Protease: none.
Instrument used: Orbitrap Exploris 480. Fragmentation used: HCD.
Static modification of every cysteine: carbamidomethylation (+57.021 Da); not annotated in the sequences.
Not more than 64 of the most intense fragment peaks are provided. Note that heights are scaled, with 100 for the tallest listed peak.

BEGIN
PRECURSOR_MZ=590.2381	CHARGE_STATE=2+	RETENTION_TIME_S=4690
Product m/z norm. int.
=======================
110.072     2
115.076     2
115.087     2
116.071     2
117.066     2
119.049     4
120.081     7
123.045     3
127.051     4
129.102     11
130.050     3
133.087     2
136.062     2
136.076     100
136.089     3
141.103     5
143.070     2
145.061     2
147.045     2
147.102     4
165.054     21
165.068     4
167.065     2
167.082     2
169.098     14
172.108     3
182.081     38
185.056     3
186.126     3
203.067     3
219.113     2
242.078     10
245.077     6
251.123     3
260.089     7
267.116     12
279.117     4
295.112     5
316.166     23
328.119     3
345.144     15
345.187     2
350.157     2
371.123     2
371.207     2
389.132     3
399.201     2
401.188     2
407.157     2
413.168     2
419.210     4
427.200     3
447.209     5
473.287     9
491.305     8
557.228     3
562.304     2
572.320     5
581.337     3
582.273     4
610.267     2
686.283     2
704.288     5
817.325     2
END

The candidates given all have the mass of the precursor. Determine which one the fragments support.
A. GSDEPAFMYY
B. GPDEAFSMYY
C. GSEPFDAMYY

Chosen: A (GSDEPAFMYY).

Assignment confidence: confident
Assignments: Y immonium 136.076 | y1 182.081 | internal-PAF 316.166 | y2 345.144 | internal-PA 169.098 | internal-MY-CO 267.116 | b3-H2O 242.078 | b3 260.089 | F immonium 120.081 | internal-DE 245.077 | internal-PAFM 447.209 | internal-PA-CO 141.103 | internal-MY 295.112 | b7 704.288 | internal-FM 279.117 | b2-H2O 127.051 | internal-SD-H2O 185.056 | internal-FM-CO 251.123 | b6 557.228 | b4 389.132 | internal-SD 203.067 | b2 145.061 | a2 117.066 | internal-AF 219.113 | b8-H2O 817.325 | b4-H2O 371.123 | internal-DEPA 413.168 | internal-AFM 350.157 | b7-H2O 686.283